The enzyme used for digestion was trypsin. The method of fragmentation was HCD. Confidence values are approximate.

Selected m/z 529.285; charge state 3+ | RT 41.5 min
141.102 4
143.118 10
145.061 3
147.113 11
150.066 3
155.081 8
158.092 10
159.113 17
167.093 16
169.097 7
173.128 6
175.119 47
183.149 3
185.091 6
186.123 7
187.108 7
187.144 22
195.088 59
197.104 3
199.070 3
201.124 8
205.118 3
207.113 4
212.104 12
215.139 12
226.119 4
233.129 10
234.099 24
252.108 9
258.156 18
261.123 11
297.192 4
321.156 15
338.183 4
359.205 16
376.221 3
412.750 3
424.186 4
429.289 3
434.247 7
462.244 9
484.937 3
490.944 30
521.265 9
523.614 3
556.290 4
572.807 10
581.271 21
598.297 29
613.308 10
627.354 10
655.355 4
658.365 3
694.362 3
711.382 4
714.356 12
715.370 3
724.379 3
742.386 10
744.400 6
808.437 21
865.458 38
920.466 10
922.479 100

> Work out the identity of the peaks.
m/z 175.119: y1
m/z 359.205: y3
m/z 258.156: y4(2+)
m/z 572.807: y11(2+)
m/z 490.944: y14(3+)
m/z 556.290: b6
m/z 655.355: b7
m/z 742.386: b8
m/z 158.092: y1-NH3
m/z 613.308: y5-NH3
m/z 714.356: y6-NH3
m/z 724.379: b8-H2O
m/z 145.061: a2
m/z 627.354: a7
m/z 523.614: precursor-NH3(3+)

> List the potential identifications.
DGIRGGVSITDRPSR - 99%
Likely interfering peptide: HGGPLPYYR/2 at m/z 530.27, with b2 195.088, b3 252.108, y2 338.183, b5 462.244, y4 598.297, y5 711.382, y6 808.437, y7 865.458, y8 922.479